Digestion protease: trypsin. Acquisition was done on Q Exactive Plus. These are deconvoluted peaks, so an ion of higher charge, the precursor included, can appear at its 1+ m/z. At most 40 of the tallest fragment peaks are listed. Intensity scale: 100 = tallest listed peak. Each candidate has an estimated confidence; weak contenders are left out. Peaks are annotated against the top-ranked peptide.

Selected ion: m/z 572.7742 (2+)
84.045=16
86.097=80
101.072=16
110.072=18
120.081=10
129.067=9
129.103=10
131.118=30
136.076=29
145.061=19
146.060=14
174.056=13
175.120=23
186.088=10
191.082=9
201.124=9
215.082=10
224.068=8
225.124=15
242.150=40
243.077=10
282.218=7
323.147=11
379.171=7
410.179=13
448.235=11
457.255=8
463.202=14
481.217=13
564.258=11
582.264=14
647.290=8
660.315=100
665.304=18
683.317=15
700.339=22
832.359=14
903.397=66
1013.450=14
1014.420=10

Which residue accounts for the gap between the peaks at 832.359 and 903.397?
The residue mass of alanine (A) is 71.037, which matches the gap of 71.038.

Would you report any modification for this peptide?
Yes. Modification(s): carbamidomethylation on C8.

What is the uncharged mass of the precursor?
Applying (m/z − 1.00728) × 2 yields 1143.534 Da.

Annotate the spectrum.
imm Q-NH3 84.045, imm L/I 86.097, imm Q 101.072, int(AG) 129.067, y1 175.120, b2-NH3 225.124, b2 242.150, y6-H2O^2 379.171, y3 448.235, p-NH3^2 564.258, y5 660.315, y7 832.359, y8 903.397, y9-H2O 1013.450, y9-NH3 1014.420

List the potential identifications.
LQAGDPDC[+57.0215]LR
Confidence: 0.99
Runners-up: none

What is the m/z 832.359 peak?
m/z 832.359 is identified as y7, representing the last 7 residues (GDPDCLR), charge 1+.

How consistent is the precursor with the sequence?
The calculated m/z comes out at 572.7744, for an error of -0.4 ppm.

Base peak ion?
The peak at m/z 660.315 is the ion y5, which here means the last 5 residues (PDCLR), charge 1+.